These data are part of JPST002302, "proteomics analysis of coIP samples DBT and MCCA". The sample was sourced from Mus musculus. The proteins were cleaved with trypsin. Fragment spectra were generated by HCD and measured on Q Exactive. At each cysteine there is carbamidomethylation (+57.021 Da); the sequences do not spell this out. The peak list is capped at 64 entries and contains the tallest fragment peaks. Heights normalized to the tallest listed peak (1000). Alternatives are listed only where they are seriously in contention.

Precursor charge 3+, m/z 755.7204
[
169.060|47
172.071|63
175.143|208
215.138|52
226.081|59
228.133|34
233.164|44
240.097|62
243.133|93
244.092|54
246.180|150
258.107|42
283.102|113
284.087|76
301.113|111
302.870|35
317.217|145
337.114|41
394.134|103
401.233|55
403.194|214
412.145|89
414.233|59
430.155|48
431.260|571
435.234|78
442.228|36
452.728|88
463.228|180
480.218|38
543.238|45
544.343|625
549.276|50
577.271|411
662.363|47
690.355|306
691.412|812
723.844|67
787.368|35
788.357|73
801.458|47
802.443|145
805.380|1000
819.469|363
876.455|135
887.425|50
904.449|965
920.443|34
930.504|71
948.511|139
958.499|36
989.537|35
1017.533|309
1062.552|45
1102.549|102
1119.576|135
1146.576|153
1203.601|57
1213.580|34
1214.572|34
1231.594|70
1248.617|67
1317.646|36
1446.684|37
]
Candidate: no confident match
Measured neutral mass: 2264.139 Da